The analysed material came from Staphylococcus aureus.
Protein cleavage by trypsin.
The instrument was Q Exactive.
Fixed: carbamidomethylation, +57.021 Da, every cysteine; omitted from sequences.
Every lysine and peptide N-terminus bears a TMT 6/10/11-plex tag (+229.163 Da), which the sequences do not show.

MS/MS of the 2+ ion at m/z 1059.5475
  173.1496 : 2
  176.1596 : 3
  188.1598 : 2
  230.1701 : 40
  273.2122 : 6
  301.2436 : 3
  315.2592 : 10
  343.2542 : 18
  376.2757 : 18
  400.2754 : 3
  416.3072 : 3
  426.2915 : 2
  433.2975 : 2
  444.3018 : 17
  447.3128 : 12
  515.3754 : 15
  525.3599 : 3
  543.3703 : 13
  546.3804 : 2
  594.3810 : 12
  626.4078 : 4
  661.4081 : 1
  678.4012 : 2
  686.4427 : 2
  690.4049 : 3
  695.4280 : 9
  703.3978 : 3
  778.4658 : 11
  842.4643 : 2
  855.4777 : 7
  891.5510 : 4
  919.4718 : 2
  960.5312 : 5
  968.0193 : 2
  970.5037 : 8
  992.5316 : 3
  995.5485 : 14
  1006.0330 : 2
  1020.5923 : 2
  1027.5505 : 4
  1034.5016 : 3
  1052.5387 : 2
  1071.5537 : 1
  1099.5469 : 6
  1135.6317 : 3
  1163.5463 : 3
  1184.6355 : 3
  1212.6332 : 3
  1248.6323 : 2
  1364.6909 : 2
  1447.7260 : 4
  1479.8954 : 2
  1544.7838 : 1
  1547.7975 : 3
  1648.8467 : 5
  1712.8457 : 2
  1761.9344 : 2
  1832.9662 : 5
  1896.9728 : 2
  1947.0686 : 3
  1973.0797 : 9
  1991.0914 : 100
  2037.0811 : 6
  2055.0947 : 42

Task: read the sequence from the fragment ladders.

The uncharged mass of the precursor at m/z 1059.5475 (2+) is 2117.080 Da.

With water plus a proton (19.018) as the starting point, the y ladder from the C-terminus reads:
y1 376.2757: +357.2579 = K(+229.16)
y2 447.3128: +71.0371 = A
y3 594.3810: +147.0682 = F
y4 695.4280: +101.0470 = T
y5 842.4643: +147.0363 = M(+15.99)
The whole peptide (MH+) lies 1275.62 above the last y ion, matching residues not identified by this step

b series read N-terminus first; origin at a proton (1.007):
b1 343.2542: +342.2469 = L/I with the terminal +229.16
b2 444.3018: +101.0476 = T
b3 543.3703: +99.0685 = V
b4 690.4049: +147.0346 = M(+15.99)
b6 919.4718: +229.0669 = a gap (could be D + N, in either order)
b7 1034.5016: +115.0298 = D
b8 1163.5463: +129.0447 = E

Across the two ladders, b 1163.5463 to the complement of y 842.4643: 113.08 = L/I

Together the steps give LTVM[Oxidation][229.0669]DELM[Oxidation]TFAK, with each open stretch written as its mass. L = Leu or Ile.

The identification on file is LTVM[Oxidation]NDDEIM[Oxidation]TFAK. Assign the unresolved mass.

The gap of 229.0669 is ND, calculated 229.070.
The whole peptide comes to 2117.079 Da, against 2117.080 measured.

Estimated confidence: very strong
Ion assignments: whole tag (230.17), a1 (315.26), b1 (343.25), y1 (376.28), a2 (416.31), b2-H2O (426.29), b2 (444.30), y2 (447.31), a3 (515.38), b3-H2O (525.36), b3 (543.37), y3 (594.38), b4-CH4SO (626.41), y4-NH3 (678.40), b4 (690.40), y4 (695.43), y5-CH4SO (778.47), y5 (842.46), b6-CH4SO (855.48), y6-CH4SO (891.55), b6 (919.47), b7-CH4SO (970.50), y7-CH4SO (1020.59), precursor-CH4SO^2+ (1027.55), b7 (1034.50), b8-CH4SO (1099.55), b8 (1163.55), b9-CH4SO (1212.63), y10-CH4SO (1364.69)